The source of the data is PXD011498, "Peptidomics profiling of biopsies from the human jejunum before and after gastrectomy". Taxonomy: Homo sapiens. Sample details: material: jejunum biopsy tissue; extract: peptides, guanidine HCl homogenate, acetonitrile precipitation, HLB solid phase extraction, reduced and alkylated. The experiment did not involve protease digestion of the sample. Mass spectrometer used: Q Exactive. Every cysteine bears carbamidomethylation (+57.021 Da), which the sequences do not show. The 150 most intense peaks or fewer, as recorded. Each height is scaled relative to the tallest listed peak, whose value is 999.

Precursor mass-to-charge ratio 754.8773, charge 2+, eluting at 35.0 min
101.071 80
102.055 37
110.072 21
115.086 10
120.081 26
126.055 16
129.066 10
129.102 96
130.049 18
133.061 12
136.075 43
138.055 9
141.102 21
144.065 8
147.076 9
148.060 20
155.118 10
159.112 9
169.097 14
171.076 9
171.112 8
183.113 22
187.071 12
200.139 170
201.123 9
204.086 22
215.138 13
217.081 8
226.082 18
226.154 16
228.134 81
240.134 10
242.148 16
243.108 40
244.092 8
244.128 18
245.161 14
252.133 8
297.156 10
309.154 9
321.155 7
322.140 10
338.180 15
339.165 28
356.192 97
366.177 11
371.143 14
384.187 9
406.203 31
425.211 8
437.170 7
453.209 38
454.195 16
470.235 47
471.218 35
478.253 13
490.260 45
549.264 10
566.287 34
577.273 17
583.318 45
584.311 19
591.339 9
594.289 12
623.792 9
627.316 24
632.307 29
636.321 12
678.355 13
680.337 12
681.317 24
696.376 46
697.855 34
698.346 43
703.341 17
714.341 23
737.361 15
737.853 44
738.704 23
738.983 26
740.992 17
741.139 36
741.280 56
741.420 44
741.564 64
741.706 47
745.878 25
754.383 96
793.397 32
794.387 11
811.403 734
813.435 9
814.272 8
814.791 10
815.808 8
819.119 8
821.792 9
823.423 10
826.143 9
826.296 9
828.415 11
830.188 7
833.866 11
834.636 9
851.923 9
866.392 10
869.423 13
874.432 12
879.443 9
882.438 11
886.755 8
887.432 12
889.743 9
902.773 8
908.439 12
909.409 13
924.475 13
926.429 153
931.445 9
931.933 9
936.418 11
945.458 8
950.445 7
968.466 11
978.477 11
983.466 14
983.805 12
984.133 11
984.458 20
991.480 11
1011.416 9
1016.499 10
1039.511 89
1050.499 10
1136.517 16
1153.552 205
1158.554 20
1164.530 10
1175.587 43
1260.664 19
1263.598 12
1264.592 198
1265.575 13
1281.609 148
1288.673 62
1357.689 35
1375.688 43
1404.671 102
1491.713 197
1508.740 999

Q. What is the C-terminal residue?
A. D (aspartate).

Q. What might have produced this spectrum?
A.
  NLQNLDPSHRISD (99%)

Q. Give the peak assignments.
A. immonium Q (101.071); immonium H (110.072); internal IS-H2O (183.113); a2 (200.139); internal IS (201.123); b2 (228.134); internal LQ (242.148); internal QN (243.108); b3-H2O (338.180); b3-NH3 (339.165); b3 (356.192); y7^2 (406.203); b4-NH3 (453.209); b4 (470.235); internal QNLD (471.218); internal PSHR (478.253); y4 (490.260); b5-NH3 (566.287); y10^2 (577.273); b5 (583.318); y5 (627.316); y11-H2O^2 (632.307); b11-NH3^2 (636.321); b6-H2O (680.337); b6-NH3 (681.317); y12^2 (697.855); b6 (698.346); y6 (714.341); precursor-H2O^2 (745.878); y7-H2O (793.397); y7-NH3 (794.387); y7 (811.403); b8 (882.438); y8-NH3 (909.409); y8 (926.429); y9 (1039.511); y10-NH3 (1136.517); y10 (1153.552); b10-NH3 (1158.554); b10 (1175.587); y11-H2O (1263.598); y11-NH3 (1264.592); y11 (1281.609); b11 (1288.673); b12-H2O (1357.689); b12 (1375.688); precursor (1508.740)

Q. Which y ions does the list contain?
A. y4, y5, y6, y7, y8, y9, y10, y11 and y12.

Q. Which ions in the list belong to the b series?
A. b2, b3, b4, b5, b6, b8, b10, b11 and b12.

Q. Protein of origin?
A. Cholecystokinin (CCK, P06307), residues 82 to 94.

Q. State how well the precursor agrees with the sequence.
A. That is an error of +1.4 ppm, since the calculated m/z is 754.8762.